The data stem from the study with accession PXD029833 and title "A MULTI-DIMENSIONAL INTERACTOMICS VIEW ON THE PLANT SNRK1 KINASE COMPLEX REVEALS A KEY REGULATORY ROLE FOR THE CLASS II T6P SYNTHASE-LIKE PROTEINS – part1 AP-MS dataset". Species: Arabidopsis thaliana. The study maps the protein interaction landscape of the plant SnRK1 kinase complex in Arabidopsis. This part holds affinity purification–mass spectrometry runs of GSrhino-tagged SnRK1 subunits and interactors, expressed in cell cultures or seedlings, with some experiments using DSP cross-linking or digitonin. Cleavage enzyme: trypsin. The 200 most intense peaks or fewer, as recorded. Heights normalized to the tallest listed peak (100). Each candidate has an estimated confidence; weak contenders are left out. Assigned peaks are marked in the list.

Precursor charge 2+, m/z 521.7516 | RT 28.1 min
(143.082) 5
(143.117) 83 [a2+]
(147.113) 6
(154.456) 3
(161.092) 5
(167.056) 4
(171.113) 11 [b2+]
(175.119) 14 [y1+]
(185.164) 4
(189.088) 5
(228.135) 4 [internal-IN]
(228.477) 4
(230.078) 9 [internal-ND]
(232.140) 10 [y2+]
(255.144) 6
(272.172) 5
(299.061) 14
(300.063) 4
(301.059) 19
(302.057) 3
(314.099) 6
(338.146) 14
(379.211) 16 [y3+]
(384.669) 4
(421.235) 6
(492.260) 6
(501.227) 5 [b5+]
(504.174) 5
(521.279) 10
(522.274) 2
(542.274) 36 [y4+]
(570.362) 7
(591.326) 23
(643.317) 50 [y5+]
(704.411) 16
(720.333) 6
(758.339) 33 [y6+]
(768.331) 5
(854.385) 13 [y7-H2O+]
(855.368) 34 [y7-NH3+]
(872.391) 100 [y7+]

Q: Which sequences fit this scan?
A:
  GINDTYFGR (prob. 99%)

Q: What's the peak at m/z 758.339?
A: m/z: 758.339 | Ion: y6+ | Description: the last 6 residues (DTYFGR), charge 1+

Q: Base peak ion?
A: The identity of the m/z 872.391 peak is y7+: the last 7 residues (NDTYFGR), charge 1+.